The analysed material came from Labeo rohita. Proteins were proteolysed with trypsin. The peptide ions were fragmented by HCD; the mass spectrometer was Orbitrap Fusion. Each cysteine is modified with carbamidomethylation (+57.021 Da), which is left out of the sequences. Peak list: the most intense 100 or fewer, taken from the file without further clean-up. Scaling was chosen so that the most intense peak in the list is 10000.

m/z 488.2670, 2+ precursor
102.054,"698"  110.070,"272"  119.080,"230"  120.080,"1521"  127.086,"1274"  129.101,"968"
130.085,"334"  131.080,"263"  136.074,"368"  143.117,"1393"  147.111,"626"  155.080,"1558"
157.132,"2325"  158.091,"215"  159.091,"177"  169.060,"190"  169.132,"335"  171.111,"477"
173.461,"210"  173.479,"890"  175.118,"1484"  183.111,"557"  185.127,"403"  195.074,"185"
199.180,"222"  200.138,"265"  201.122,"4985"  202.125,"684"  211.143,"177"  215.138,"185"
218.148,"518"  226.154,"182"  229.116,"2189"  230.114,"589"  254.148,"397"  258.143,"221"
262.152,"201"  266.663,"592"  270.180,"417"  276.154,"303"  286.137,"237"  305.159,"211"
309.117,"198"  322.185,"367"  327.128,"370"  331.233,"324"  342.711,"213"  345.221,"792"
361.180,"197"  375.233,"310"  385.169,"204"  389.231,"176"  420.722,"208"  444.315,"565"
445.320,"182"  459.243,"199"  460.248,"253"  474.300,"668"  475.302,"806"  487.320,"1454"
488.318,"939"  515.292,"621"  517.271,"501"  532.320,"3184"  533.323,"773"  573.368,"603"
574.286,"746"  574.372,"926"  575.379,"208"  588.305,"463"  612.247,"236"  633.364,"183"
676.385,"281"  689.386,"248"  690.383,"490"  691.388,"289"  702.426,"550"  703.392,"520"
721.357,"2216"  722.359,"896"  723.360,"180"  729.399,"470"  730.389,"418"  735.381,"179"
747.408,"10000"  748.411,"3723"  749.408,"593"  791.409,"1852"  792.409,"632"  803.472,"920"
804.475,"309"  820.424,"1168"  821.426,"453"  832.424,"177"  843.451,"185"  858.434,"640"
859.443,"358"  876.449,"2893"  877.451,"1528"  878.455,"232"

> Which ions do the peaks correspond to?
102.054 immonium E, 120.080 immonium F, 158.091 y1-NH3, 175.118 y1, 201.122 a2, 202.125 a2 M+1, 211.143 int. PL, 229.116 b2, 258.143 a3, 266.663 y4(2+), 286.137 b3, 305.159 y2-NH3, 322.185 y2, 515.292 y4-NH3, 532.320 y4, 533.323 y4 M+1, 633.364 y5, 690.383 y6, 691.388 y6 M+1, 729.399 y7-H2O, 730.389 y7-NH3, 747.408 y7, 748.411 y7 M+1, 749.408 y7 M+2, 858.434 y8-H2O, 859.443 y8-H2O M+1, 876.449 y8, 877.451 y8 M+1, 878.455 y8 M+2

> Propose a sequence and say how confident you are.
VEGGTPLFR (prob. 0.99)

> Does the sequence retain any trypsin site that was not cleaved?
Count: 0.